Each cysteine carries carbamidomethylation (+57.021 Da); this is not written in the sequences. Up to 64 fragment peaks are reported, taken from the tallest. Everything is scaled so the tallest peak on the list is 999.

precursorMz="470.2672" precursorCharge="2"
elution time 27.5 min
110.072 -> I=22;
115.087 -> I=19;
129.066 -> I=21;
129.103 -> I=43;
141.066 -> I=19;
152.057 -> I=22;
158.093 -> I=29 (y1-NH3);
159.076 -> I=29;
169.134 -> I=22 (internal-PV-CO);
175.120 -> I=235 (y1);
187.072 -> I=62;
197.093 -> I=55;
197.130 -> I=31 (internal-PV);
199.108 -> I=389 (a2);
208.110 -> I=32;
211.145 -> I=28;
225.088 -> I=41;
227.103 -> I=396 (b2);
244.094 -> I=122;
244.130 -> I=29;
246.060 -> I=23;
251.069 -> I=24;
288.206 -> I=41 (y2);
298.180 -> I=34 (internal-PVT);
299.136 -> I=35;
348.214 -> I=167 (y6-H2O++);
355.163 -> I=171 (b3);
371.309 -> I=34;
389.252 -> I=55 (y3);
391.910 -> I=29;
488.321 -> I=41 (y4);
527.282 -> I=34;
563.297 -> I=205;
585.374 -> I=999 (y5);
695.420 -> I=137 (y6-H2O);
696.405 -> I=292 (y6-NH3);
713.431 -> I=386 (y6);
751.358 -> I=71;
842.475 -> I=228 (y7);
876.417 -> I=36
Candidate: PEQPVTLR - near certain, 99%
Error: +1.4 ppm; Share of listed intensity explained: 78%

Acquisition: The sample was obtained from Homo sapiens. Frag. method: HCD.